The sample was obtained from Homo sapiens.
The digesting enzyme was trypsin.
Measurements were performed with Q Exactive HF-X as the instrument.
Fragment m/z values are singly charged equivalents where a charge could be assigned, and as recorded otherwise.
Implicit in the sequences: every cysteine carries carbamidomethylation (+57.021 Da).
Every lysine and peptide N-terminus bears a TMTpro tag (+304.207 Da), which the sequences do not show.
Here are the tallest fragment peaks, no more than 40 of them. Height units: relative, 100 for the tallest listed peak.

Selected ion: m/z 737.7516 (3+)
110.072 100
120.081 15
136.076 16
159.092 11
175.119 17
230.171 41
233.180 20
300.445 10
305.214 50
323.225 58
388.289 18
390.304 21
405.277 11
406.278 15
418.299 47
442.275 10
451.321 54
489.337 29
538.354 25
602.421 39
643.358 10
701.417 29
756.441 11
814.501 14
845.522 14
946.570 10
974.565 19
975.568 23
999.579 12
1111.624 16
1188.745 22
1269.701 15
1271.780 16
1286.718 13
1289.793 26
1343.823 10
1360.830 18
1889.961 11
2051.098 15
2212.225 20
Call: LALWGEHTGQLYSK
Reliability: 99%
Chemical formula: C90[13C]14H161N21[15N]4O27
Calculated monoisotopic mass: 2210.2345 Da
Mass error: -0.7 ppm
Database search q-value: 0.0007
Precursor neutral mass: 2210.233 Da
Residues the ladder does not order: W4-G5
Interpreted peaks: 110.07 -> Imm-H, 136.08 -> Imm-Y, 159.09 -> Imm-W, 305.21 -> tag ion, 390.30 -> a1, 418.30 -> b1, 451.32 -> y1, 489.34 -> b2, 538.35 -> y2, 602.42 -> b3, 701.42 -> y3, 814.50 -> y4, 845.52 -> b5, 946.57 -> a6, 974.57 -> b6, 975.57 -> b6 13C, 999.58 -> y6, 1111.62 -> b7, 1269.70 -> b9